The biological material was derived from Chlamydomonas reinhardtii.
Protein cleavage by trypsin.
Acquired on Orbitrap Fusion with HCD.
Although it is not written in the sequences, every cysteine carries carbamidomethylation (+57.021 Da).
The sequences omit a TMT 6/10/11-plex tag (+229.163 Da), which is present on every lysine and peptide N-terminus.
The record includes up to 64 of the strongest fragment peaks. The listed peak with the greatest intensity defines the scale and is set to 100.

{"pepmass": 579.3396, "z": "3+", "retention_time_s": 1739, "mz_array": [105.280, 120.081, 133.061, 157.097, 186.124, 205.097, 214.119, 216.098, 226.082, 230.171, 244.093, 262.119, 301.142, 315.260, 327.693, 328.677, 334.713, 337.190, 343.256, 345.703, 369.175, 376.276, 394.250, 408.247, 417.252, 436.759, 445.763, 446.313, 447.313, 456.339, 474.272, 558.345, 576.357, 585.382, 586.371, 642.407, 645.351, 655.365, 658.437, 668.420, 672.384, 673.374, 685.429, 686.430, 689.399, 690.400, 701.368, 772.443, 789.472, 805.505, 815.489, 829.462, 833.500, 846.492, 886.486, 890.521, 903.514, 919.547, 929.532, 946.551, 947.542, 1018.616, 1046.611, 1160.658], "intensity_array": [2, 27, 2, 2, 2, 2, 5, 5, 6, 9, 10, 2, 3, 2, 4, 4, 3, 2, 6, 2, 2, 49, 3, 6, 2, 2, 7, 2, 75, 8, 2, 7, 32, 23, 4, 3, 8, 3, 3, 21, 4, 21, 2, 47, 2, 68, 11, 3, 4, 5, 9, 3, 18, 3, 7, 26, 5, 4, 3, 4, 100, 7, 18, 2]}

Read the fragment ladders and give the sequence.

The neutral mass is 1734.997 Da for the 3+ precursor at m/z 579.3396.

y series (read from the C-terminus; start 19.018, water plus a proton):
y1 376.276: +357.258 = K(+229.16)
y2 447.313: +71.037 = A
y3 576.357: +129.044 = E
y4 690.400: +114.043 = N
y5 789.472: +99.072 = V
y6 846.492: +57.020 = G
y7 903.514: +57.022 = G
From the final y ion to the full peptide (MH+): 832.49 = an unresolved gap

b ladder as read from the N-terminus, with a proton (1.007) as the base:
b1 343.256: +342.249 = L/I with the terminal +229.16
b2 456.339: +113.083 = L/I
b3 585.382: +129.043 = E
b4 686.430: +101.048 = T
b5 833.500: +147.070 = F
b6 890.521: +57.021 = G
b7 947.542: +57.021 = G
b8 1046.611: +99.069 = V
b9 1160.658: +114.047 = N
The whole peptide (MH+ - H2O) lies 557.34 above the last b ion, matching an unresolved gap

Peptide: LLETFGGVNEAK | calculated mass: 1734.992 Da. These steps cannot tell L from I.

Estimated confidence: 99%
Fragment matches: Imm-F (120.08), internal-GV (157.10), internal-VN-CO (186.12), internal-FG (205.10), internal-VN (214.12), internal-NE-CO (216.10), internal-NE-H2O (226.08), intact tag (230.17), internal-NE (244.09), internal-FGG (262.12), a1 (315.26), y4-NH3^2+ (337.19), b1 (343.26), y4^2+ (345.70), y1 (376.28), y2 (447.31), b2 (456.34), y3-H2O (558.35), y3 (576.36), b3 (585.38), a4 (658.44), b4-H2O (668.42), y4-H2O (672.38), y4-NH3 (673.37), b4 (686.43), y4 (690.40), y5-NH3 (772.44), y5 (789.47), a5 (805.51), b5-H2O (815.49), y6-NH3 (829.46), b5 (833.50), y6 (846.49), y7-NH3 (886.49), b6 (890.52), y7 (903.51), a7 (919.55), b7-H2O (929.53), b7 (947.54), a8 (1018.62), b8 (1046.61), b9 (1160.66)